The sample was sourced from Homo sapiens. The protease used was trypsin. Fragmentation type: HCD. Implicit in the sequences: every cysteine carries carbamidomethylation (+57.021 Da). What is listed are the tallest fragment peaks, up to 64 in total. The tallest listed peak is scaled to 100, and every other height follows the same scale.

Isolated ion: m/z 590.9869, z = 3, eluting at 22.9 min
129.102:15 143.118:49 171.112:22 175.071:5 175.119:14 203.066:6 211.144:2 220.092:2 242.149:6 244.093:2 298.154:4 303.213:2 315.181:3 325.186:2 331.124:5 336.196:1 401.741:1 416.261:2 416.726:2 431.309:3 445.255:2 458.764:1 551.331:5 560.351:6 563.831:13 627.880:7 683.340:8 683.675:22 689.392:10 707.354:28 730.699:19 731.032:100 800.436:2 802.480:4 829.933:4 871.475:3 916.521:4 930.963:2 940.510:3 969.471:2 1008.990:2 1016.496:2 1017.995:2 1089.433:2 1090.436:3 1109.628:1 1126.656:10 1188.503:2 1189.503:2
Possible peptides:
#1 SDQWKPLNLEEKKR | very strong, 99%
Theoretical neutral mass: 1769.9424 Da | Precursor mass error: -2.0 ppm | Share of listed intensity explained: 24% | Bond coverage: 11 of 13 | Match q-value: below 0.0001 | Protein match: Eukaryotic translation initiation factor 4 gamma 1 (EIF4G1, Q04637) | Location: 598-611 | Neutral mass: 1769.939 Da | Residues the ladder does not order: S1-D2, P6-L7
Marked peaks:
175.071  a2
175.119  y1
203.066  b2
303.213  y2
325.186  internal-PLN
331.124  b3
336.196  y5-H2O 2+
401.741  y6 2+
431.309  y3
458.764  y7 2+
560.351  y4
563.831  y9 2+
627.880  y10 2+
689.392  y5
802.480  y6
916.521  y7
969.471  b8
1109.628  y9-NH3
1126.656  y9